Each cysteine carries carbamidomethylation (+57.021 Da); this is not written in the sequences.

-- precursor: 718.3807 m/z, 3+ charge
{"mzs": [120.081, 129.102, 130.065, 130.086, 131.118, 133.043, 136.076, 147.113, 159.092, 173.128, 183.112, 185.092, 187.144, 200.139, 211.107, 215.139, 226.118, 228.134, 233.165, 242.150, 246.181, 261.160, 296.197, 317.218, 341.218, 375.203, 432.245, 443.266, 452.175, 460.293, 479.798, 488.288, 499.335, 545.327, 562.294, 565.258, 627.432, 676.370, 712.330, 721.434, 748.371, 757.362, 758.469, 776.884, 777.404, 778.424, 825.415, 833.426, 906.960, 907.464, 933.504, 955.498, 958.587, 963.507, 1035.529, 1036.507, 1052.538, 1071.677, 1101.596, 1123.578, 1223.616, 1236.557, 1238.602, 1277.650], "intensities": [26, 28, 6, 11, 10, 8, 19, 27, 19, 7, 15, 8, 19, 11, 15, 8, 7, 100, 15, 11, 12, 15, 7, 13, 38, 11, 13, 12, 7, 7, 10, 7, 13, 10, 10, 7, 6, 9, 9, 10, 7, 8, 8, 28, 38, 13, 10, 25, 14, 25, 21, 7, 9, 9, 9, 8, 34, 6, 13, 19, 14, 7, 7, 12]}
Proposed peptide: LNLFIGASVDPAGVTMIDAVK and a sodium ion in place of a proton (+21.982 Da), position not fixed by the fragments, 90%
Interpreted peaks: {"120.081": "immonium F", "129.102": "y1-H2O", "130.086": "y1-NH3", "147.113": "y1", "200.139": "a2", "211.107": "b2-NH3", "226.118": "PAG internal", "228.134": "b2", "233.165": "LF-CO internal", "242.150": "IGA internal", "246.181": "y2", "261.160": "LF internal", "317.218": "y3", "341.218": "b3", "375.203": "NLF internal", "432.245": "y4", "460.293": "a4", "488.288": "b4", "545.327": "y5", "676.370": "y6", "748.371": "y15^2", "776.884": "y16^2", "833.426": "y17^2", "906.960": "y18^2", "907.464": "y18^2 13C", "933.504": "y9", "963.507": "y19^2", "1052.538": "b10", "1101.596": "y11", "1238.602": "y12", "1277.650": "b13"}

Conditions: Proteolysis: trypsin. Fragmentation by HCD; spectra measured on Orbitrap Exploris 480.